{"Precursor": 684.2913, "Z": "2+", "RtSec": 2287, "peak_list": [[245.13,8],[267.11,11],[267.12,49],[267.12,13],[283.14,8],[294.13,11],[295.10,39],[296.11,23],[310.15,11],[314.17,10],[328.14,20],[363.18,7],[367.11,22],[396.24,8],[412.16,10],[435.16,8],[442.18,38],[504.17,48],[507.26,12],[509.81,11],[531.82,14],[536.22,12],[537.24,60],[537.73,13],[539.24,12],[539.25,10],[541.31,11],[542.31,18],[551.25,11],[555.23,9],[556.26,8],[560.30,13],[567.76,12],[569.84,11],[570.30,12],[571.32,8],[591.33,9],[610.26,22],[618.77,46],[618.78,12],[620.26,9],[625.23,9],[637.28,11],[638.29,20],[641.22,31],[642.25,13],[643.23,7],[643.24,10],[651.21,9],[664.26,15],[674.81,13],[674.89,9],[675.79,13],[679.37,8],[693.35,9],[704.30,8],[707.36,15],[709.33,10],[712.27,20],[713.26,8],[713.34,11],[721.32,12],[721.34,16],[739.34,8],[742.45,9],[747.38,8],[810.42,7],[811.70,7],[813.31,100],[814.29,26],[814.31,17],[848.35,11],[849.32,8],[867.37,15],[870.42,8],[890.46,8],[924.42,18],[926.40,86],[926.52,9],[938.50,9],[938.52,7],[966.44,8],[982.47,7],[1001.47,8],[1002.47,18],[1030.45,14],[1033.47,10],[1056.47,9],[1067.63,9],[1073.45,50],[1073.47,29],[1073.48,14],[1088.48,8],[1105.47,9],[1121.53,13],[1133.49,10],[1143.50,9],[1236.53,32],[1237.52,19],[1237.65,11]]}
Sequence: MYFLTAHHC(+57.02)GM
Est. probability: 99%
Modified residues: carbamidomethylation on C9
Error: +4.4 ppm
Intensity explained: 38%
Protein's organism: Achromobacter lyticus
Neutral mass: 1366.568 Da
Specificity: one end was not made by the enzyme
Residues whose order the peaks leave open: C9-M11
Assigned peaks:
267.12  a2
367.11  y3
435.16  internal HHC(+57.02)
442.18  b3
504.17  y4
537.24  y9^2
618.77  y10^2
638.29  b5-18
641.22  y5
709.33  b6-18
712.27  y6
813.31  y7
926.40  y8
1001.47  b8
1073.47  y9
1143.50  b9-18
1236.53  y10

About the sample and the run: Organism of origin: Candidatus Lokiarchaeum ossiferum. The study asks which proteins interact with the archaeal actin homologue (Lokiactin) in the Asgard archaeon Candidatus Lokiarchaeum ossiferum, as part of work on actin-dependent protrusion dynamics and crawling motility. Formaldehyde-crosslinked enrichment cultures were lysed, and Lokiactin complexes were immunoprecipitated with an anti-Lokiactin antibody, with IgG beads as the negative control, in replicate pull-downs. Experimental condition: material: formaldehyde-crosslinked cell lysate; treatment: anti-Lokiactin antibody pull-down; extract: immunoprecipitation, on-bead digest. Proteins were cut into peptides with trypsin. MS/MS acquired on timsTOF HT.